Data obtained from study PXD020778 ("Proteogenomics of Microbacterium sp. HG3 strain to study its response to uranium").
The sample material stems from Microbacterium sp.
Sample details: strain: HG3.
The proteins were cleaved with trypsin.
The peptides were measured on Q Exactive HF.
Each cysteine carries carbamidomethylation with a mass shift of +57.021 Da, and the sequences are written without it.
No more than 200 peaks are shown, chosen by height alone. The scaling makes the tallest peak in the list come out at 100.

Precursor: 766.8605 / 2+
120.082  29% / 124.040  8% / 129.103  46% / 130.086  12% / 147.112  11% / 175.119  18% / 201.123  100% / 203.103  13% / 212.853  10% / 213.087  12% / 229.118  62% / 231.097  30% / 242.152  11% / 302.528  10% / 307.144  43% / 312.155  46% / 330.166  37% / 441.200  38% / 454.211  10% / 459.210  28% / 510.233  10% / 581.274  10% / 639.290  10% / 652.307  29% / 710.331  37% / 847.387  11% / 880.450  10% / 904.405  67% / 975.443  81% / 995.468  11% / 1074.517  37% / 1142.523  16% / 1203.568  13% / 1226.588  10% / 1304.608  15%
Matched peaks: 120.082: F immonium, 129.103: y1-H2O, 130.086: y1-NH3, 147.112: y1, 201.123: a2, 203.103: internal TE-CO, 213.087: internal TE-H2O, 229.118: b2, 231.097: internal TE, 307.144: y2, 312.155: b3-H2O, 330.166: b3, 441.200: b4-H2O, 454.211: y3, 459.210: b4, 639.290: y5, 710.331: y6, 847.387: y7, 904.405: y8, 975.443: y9, 1074.517: y10, 1203.568: y11, 1226.588: b12, 1304.608: y12
Ranking: {"DLTEVAGHANAFCK": "99%"}
Mods: only the fixed ones
Molecular formula: C65H101N19O22S
Theoretical neutral mass: 1531.7089 Da
Cleavages seen: 11 of 13
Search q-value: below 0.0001